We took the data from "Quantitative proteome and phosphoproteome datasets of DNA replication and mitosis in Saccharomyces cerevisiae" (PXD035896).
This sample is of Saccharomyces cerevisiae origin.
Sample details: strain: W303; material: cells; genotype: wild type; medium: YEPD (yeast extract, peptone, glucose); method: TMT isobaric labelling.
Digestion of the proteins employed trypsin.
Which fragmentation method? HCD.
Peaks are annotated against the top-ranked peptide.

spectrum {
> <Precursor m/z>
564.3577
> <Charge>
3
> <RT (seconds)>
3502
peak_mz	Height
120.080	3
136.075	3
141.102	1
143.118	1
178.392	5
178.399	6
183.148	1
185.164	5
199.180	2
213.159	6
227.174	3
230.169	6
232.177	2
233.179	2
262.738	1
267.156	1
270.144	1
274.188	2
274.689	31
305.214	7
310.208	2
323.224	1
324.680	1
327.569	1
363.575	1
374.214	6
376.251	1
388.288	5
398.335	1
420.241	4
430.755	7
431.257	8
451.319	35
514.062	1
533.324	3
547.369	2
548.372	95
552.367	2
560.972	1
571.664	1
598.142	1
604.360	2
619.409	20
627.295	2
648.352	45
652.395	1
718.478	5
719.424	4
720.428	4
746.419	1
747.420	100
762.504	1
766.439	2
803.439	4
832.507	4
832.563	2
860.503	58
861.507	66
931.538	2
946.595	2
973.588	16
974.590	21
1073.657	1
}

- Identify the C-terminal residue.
  K, lysine.

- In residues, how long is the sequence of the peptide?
  Number of residues: 10.

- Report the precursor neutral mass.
  1690.051 Da, where the mass equals 3 times (m/z − 1.00728).

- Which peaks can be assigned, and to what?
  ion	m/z
y1 +K(tmtpro)	451.319
y2 +P	548.372
y2^2	274.689
y3 +A	619.409
y3^2	310.208
y4 +V	718.478
b1 +(tmtpro)-D	420.241
b2 +L	533.324
b3 +D	648.352
b4 +V	747.420
b5 +I	860.503
b6 +L	973.588
a4	719.424
a5	832.507
internal VI-CO	185.164
internal IL-CO	199.180
internal VI	213.159
internal IL	227.174
intact tag	305.214

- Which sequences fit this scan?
  (tmtpro)-DLDVILVAPK(tmtpro)
Certainty: very strong
Runners-up: none

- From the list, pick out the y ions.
  y1, y2, y3 and y4.

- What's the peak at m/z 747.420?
  mz=747.420; ion=b4; description=the first 4 residues (DLDV), charge 1+